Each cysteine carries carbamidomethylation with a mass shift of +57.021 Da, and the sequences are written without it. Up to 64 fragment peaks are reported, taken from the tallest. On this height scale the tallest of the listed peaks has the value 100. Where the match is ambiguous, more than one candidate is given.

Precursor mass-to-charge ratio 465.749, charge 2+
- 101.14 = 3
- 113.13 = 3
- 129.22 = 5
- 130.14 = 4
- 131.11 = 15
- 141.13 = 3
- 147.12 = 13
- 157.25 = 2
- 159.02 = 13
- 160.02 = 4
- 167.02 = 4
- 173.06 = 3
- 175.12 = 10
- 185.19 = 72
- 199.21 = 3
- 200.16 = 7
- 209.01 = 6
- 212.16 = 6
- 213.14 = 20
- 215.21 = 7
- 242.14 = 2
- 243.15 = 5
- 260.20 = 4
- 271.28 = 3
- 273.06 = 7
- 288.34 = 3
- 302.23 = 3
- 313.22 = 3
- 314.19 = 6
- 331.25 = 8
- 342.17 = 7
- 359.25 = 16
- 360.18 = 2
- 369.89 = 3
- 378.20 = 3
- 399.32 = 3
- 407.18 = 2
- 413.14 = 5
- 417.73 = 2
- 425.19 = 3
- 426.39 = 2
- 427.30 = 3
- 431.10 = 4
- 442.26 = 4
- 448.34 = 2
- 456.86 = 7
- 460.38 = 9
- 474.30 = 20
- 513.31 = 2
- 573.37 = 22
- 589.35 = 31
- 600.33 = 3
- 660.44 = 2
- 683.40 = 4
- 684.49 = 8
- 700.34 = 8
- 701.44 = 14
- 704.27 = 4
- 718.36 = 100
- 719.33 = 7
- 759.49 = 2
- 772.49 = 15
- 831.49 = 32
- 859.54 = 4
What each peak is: 147.12 (y_1 +K), 474.30 (y_4 +QQA), 589.35 (y_5 +D), 718.36 (y_6 +E), 213.14 (b_2 +LV), 342.17 (b_3 +E), 200.16 (y_2-H2O), 700.34 (y_6-H2O), 185.19 (a_2), 314.19 (a_3), 719.33 (y_6 13C)
Proposed peptide: LVEDQQAK [98%]
Formula: C39H67N11O15 | Explained intensity: 48% | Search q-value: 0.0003 | Observed mass: 929.483 Da

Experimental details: Proteins were proteolysed with trypsin. The mass spectrometer used for acquisition was Orbitrap Fusion Lumos. MS2 resolution: low (0.5 m/z tolerance).